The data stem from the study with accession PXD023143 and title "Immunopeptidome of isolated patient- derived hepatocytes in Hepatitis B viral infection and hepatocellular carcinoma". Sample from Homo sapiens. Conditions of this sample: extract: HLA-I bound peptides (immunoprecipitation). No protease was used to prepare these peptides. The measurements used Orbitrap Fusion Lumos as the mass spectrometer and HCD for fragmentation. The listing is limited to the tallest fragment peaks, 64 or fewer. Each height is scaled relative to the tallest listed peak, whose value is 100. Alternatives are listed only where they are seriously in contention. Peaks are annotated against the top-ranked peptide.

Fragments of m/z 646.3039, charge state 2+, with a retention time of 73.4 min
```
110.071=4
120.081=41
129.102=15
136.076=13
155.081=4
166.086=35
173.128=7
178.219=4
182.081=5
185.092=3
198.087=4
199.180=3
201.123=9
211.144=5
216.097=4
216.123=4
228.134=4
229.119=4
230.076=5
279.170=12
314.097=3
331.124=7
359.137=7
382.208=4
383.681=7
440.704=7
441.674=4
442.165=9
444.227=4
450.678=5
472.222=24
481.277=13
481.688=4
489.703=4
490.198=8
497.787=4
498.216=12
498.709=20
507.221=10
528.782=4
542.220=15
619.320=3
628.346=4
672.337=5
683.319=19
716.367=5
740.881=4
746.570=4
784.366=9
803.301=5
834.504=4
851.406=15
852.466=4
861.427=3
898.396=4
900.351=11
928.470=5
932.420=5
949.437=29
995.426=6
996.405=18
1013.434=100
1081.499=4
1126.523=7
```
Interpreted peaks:
| m/z | ion |
|---|---|
| 120.08 | F immonium |
| 166.09 | y1 |
| 198.09 | NT-H2O internal |
| 201.12 | DL-CO internal |
| 211.14 | b2 |
| 216.10 | NT internal |
| 229.12 | DL internal |
| 230.08 | ND internal |
| 279.17 | y2 |
| 331.12 | TND internal |
| 359.14 | PM(ox)N internal |
| 444.23 | a4 |
| 472.22 | b4 |
| 542.22 | PNTND internal |
| 619.32 | b6-CH4SO |
| 683.32 | b6 |
| 784.37 | b7 |
| 949.44 | b9-CH4SO |
| 995.43 | b9-H2O |
| 996.41 | b9-NH3 |
| 1013.43 | b9 |
| 1126.52 | b10 |
Best hit: IPM(ox)NPNTNDLF (confidence 98%)
Modified residues: oxidation on M3
Monoisotopic mass: 1290.5914 Da
Explained intensity: 58%
Cleavages seen: 6 of 10
Protein: Plastin-2 (LCP1, P13796)
Precursor neutral mass: 1290.593 Da
Residues the ladder does not order: I1-P2, M3-N4, P5-N6, N8-D9